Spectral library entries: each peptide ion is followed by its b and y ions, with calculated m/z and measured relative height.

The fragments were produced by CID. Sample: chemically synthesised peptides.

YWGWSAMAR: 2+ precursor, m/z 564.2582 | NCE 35
175.12[1.0] (y1)
246.16[2.0] (y2)
350.15[39.0] (b2)
377.20[3.0] (y3)
407.17[7.0] (b3)
448.23[6.0] (y4)
482.73[4.0] (y8 2+)
535.27[26.0] (y5)
593.25[6.0] (b4)
680.28[2.0] (b5)
721.35[9.0] (y6)
751.32[1.0] (b6)
778.37[100.0] (y7)
953.40[1.0] (b8)
964.45[3.0] (y8)

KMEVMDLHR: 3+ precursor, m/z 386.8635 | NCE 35
130.57[2.0] (b2 2+)
156.59[11.0] (y2 2+)
175.12[12.0] (y1)
213.13[100.0] (y3 2+)
260.14[2.0] (b2)
270.65[13.0] (y4 2+)
310.15[1.0] (b5 2+)
312.18[38.0] (y2)
336.17[9.0] (y5 2+)
367.66[3.0] (b6 2+)
425.26[17.0] (y3)
450.22[10.0] (y7 2+)
488.25[19.0] (b4)
492.74[5.0] (b8 2+)
515.74[47.0] (y8 2+)
540.29[34.0] (y4)
619.29[3.0] (b5)
671.33[8.0] (y5)
734.32[25.0] (b6)
770.40[6.0] (y6)
847.41[1.0] (b7)

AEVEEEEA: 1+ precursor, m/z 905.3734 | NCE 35
348.14[1.0] (y3)
429.20[4.0] (b4)
477.18[3.0] (y4)
558.24[16.0] (b5)
606.23[10.0] (y5)
687.28[43.0] (b6)
705.29[9.0] (y6)
816.33[100.0] (b7)
834.34[2.0] (y7)

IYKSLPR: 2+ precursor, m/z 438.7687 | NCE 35
272.17[7.0] (y2)
277.15[18.0] (b2)
300.70[56.0] (y5 2+)
382.23[47.0] (y6 2+)
385.26[13.0] (y3)
405.25[5.0] (b3)
472.29[91.0] (y4)
492.28[5.0] (b4)
600.38[100.0] (y5)
605.37[4.0] (b5)
763.45[10.0] (y6)

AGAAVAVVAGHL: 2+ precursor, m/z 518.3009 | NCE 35
200.10[5.0] (b3)
269.16[7.0] (y2)
271.14[19.0] (b4)
326.18[47.0] (y3)
370.21[50.0] (b5)
397.22[48.0] (y4)
418.75[1.0] (y9 2+)
441.25[40.0] (b6)
452.75[94.0] (b11 2+)
454.27[5.0] (y10 2+)
482.78[3.0] (y11 2+)
496.29[51.0] (y5)
540.31[33.0] (b7)
595.36[48.0] (y6)
639.38[55.0] (b8)
666.39[100.0] (y7)
710.42[52.0] (b9)
765.46[29.0] (y8)
767.44[8.0] (b10)
836.50[7.0] (y9)
904.50[14.0] (b11)
907.54[2.0] (y10)

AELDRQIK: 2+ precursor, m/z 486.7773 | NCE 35
147.11[9.0] (y1)
201.09[35.0] (b2)
260.20[7.0] (y2)
272.68[8.0] (y4 2+)
314.17[3.0] (b3)
330.20[3.0] (y5 2+)
357.18[6.0] (b6 2+)
386.74[100.0] (y6 2+)
388.26[6.0] (y3)
413.72[6.0] (b7 2+)
429.20[28.0] (b4)
451.26[23.0] (y7 2+)
544.36[76.0] (y4)
585.30[7.0] (b5)
659.38[20.0] (y5)
713.36[27.0] (b6)
772.47[33.0] (y6)
826.44[61.0] (b7)

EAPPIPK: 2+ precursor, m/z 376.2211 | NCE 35
147.11[2.9] (y1)
244.17[100.0] (y2)
276.18[45.7] (y5 2+)
357.25[11.4] (y3)
454.30[8.6] (y4)
551.36[8.6] (y5)
605.33[11.4] (b6)